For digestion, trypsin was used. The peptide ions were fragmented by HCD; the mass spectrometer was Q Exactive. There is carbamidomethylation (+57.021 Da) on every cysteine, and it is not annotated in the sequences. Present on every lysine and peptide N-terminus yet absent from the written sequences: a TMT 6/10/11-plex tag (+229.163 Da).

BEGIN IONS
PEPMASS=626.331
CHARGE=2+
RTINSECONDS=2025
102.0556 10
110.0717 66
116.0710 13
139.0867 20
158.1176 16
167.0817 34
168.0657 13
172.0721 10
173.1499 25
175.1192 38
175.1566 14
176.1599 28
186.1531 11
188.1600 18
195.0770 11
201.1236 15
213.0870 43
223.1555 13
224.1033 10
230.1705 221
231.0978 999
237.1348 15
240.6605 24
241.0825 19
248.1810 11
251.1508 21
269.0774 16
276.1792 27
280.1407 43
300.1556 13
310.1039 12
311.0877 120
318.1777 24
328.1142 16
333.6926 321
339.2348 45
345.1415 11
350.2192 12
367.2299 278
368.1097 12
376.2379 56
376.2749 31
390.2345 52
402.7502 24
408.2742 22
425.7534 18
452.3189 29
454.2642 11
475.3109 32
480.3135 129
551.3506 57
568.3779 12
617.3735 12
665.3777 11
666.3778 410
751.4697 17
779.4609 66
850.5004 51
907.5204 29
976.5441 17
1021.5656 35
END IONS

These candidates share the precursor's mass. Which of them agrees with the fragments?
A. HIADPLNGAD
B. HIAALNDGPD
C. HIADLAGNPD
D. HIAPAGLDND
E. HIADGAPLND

Option C. The b and y ion matches total 4 for A, 5 for B, 13 for C, 3 for D and 4 for E.

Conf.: 0.99
Explained peaks: 231.0978: y2, 345.1415: y3, 367.2299: b1, 480.3135: b2, 551.3506: b3, 666.3778: b4, 779.4609: b5, 390.2345: b5++, 850.5004: b6, 425.7534: b6++, 907.5204: b7, 454.2642: b7++, 1021.5656: b8, 213.0870: y2-H2O, 328.1142: y3-NH3, 339.2348: a1, 452.3189: a2, 751.4697: a5, 172.0721: GN internal, 300.1556: IAD internal, 110.0717: immonium H, 230.1705: whole tag